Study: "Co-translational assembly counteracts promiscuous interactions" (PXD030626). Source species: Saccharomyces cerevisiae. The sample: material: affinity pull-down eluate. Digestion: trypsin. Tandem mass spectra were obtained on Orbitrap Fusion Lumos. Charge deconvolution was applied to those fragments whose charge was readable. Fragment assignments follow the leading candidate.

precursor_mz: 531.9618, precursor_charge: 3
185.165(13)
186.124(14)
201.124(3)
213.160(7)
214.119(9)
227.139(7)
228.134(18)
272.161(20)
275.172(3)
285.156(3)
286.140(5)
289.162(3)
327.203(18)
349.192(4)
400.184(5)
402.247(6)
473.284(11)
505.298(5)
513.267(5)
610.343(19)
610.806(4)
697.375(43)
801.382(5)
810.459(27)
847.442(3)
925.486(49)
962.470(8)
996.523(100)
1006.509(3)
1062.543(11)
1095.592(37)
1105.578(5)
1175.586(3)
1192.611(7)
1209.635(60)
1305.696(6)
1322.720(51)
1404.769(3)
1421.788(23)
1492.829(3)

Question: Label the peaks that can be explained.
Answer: y_2+ 289.162; y_3+ 402.247; y_4+ 473.284; y_5+ 610.343; y_6+ 697.375; y_6++ 349.192; y_7+ 810.459; y_8+ 925.486; y_9+ 996.523; y_10+ 1095.592; y_11+ 1209.635; y_12+ 1322.720; y_13+ 1421.788; y_14+ 1492.829; b_3+ 272.161; y_13-NH3+ 1404.769; internal VL-CO 185.165; internal NV-CO 186.124; internal IS 201.124; internal VL 213.160; internal NV 214.119; internal LN 228.134; internal NVA 285.156; internal VAD 286.140; internal VLN 327.203; internal NVAD 400.184

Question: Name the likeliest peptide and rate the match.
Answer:
1) TAVLNVADISHALNR, 99%